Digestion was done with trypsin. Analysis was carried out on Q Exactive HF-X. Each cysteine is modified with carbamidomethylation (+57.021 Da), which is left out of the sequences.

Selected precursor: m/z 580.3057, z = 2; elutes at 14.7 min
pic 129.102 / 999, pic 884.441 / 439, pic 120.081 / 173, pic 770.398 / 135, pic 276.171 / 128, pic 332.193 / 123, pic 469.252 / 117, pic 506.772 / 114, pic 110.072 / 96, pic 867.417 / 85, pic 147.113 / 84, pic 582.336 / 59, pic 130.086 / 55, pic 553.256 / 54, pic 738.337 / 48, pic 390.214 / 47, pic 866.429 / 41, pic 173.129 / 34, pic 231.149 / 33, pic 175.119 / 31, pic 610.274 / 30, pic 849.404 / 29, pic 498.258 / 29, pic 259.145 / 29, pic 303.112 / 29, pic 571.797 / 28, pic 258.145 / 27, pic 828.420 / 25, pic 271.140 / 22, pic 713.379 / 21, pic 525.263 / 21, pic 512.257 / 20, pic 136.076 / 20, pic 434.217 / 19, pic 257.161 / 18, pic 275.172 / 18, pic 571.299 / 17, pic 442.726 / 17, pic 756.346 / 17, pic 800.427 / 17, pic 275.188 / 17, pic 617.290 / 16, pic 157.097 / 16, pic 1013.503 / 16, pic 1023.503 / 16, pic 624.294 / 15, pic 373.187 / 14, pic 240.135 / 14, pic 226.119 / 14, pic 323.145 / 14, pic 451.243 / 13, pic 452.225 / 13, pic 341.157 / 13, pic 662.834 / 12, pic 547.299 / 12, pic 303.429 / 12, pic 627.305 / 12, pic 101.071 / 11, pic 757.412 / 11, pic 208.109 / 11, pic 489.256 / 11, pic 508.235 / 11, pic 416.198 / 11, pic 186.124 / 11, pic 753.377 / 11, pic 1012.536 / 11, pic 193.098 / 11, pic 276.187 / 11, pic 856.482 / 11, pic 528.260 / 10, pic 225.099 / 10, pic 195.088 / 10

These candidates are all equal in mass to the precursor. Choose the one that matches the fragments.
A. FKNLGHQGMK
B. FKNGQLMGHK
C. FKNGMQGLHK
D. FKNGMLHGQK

D, FKNGMLHGQK. Count the b and y ions that match: 9 for A, 10 for B, 11 for C and 15 for D.

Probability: 99%
Peak labels: 147.113 [y1 +K], 275.172 [y2 +Q], 332.193 [y3 +G], 469.252 [y4 +H], 582.336 [y5 +L], 713.379 [y6 +M], 770.398 [y7 +G], 884.441 [y8 +N], 442.726 [y8++], 1012.536 [y9 +K], 506.772 [y9++], 276.171 [b2 +FK], 390.214 [b3 +N], 828.420 [b7], 1013.503 [b9 +GQ], 129.102 [y1-H2O], 130.086 [y1-NH3], 257.161 [y2-H2O], 258.145 [y2-NH3], 451.243 [y4-H2O], 452.225 [y4-NH3], 753.377 [y7-NH3], 498.258 [y9-NH3++], 259.145 [b2-NH3], 373.187 [b3-NH3], 434.217 [b8-H2O++], 800.427 [a7], 571.299 [precursor-H2O++], 571.797 [precursor-NH3++], 195.088 [HG internal], 303.112 [NGM internal], 323.145 [HGQ internal], 416.198 [NGML internal], 101.071 [imm. Q], 110.072 [imm. H], 120.081 [imm. F]